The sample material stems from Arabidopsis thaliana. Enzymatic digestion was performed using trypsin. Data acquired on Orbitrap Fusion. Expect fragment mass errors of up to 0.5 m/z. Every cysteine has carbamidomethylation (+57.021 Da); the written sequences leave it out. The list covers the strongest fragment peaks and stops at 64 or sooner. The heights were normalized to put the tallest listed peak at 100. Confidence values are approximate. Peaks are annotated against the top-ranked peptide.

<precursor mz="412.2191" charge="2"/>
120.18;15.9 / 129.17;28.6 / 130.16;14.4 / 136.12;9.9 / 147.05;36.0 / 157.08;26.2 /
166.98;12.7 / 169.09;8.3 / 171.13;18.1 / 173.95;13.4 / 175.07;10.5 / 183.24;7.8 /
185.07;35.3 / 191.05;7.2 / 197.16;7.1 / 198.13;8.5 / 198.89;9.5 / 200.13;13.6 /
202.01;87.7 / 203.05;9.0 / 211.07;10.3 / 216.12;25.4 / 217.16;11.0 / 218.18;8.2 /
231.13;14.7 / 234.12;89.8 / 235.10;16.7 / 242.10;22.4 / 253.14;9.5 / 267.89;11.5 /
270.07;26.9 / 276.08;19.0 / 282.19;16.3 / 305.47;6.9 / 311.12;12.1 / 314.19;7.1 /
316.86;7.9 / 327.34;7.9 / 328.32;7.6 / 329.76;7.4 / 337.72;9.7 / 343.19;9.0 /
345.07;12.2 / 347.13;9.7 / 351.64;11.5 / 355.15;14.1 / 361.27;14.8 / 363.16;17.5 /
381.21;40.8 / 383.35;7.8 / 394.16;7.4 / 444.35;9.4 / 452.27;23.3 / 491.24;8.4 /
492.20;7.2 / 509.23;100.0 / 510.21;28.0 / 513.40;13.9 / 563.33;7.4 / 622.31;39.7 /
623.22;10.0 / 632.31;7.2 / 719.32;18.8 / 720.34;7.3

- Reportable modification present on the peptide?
  No.

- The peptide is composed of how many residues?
  Residues: 8.

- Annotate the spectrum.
  509.23 y5, 234.12 y2, 202.01 b2, 381.21 y3, 622.31 y6, 147.05 y1, 185.07 b2-NH3, 510.21 y5 iso1, 216.12 y2-H2O, 452.27 y4, 719.32 y7-NH3, 363.16 y3-H2O, 120.18 imm F, 355.15 b4-NH3, 623.22 y6 iso1, 491.24 y5-H2O, 720.34 y7-NH3 iso1

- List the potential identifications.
  SNIGAFSK
Estimated confidence: 0.99

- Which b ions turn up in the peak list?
  b2.

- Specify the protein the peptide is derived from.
  AT5G66420 protein (At5g66420, Q9FJZ7), residues 30 to 37 (not unique: other genes encoding it, 5).

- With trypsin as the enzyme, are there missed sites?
  No, none.

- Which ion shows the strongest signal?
  mz=509.23; ion=y5; description=the last 5 residues (GAFSK), charge 1+